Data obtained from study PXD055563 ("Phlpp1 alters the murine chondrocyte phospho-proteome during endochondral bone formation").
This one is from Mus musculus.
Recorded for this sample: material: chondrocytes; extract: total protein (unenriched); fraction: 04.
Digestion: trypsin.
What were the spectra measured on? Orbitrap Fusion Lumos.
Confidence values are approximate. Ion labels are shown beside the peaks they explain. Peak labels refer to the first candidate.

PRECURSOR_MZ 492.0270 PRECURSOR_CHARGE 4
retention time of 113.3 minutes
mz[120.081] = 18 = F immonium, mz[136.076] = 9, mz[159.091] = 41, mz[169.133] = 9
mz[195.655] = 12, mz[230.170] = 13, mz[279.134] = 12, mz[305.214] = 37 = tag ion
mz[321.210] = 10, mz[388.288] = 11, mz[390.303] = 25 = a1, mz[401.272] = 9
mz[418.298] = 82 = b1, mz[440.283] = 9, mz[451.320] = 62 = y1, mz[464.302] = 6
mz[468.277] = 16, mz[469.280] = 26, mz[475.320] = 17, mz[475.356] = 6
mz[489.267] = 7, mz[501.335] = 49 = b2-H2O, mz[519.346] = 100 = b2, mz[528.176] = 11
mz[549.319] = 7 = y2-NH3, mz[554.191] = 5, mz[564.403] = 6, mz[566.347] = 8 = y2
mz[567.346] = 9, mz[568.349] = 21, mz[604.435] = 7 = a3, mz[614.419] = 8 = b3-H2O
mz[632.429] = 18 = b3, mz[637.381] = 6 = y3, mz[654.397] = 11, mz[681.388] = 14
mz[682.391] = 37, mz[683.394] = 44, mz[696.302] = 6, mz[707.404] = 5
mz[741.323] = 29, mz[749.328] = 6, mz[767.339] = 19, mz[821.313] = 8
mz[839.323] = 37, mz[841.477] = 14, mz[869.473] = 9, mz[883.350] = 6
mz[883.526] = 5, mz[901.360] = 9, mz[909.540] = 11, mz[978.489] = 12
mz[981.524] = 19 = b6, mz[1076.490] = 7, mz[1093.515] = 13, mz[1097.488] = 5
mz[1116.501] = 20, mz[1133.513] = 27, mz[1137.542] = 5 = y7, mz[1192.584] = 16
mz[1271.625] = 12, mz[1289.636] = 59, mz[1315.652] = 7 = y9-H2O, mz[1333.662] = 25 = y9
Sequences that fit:
* [TMTpro]-ITLPVDFVTADK[TMTpro] + a calcium ion in place of two protons (+37.947 Da) (site open), probability 90%
From protein: Phosphoglycerate kinase 1 (Pgk1, P09411) | Location: 280-291